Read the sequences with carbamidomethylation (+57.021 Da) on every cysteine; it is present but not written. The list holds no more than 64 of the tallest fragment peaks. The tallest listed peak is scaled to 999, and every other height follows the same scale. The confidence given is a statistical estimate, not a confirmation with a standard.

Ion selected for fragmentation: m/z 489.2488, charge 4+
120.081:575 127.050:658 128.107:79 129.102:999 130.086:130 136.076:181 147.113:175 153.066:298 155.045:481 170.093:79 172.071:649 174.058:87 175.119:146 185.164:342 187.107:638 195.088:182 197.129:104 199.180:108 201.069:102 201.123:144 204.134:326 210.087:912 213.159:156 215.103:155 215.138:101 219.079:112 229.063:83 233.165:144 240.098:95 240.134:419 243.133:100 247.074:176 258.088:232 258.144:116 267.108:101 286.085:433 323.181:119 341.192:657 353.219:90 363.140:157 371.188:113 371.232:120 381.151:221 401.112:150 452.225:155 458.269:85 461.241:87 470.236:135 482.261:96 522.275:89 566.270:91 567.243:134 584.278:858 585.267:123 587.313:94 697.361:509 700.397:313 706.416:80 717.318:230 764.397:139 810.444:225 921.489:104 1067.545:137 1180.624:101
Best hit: GNMDVEKLEQLINEHGK (confidence 99%)
PTMs: none
Precursor mass error: +1.8 ppm
Share of listed intensity explained: 58%
Bond coverage: 10 of 16
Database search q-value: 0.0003
Protein: Tryptophanase (tnaA, Q73R41)
Position in protein: 157-173
Species: Treponema denticola
Assignments: 129.102: y1-H2O+; 130.086: y1-NH3+; 147.113: y1+; 155.045: b2-NH3+; 172.071: b2+; 187.107: y2-NH3+; 195.088: internal-HG; 204.134: y2+; 215.103: internal-DV; 215.138: internal-LE-CO; 219.079: internal-MD-CO; 240.134: internal-EK-H2O; 243.133: internal-LE; 247.074: internal-MD; 258.144: internal-EK; 267.108: internal-EH; 286.085: b3-NH3+; 323.181: y3-H2O+; 341.192: y3+; 363.140: internal-NEH-H2O; 381.151: internal-NEH; 401.112: b4-NH3+; 452.225: y4-H2O+; 461.241: y8-NH3++; 470.236: y4+; 566.270: y5-H2O+; 584.278: y5+; 697.361: y6+; 810.444: y7+; 1067.545: y9+; 1180.624: y10+

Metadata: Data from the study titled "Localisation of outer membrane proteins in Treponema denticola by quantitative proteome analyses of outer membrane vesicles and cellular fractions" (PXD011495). Sampled organism(s): Treponema denticola ATCC 35405. Recorded for this sample: strain: ATCC 35405. The peptides come from proteins digested with trypsin. Instrument of acquisition: Q Exactive.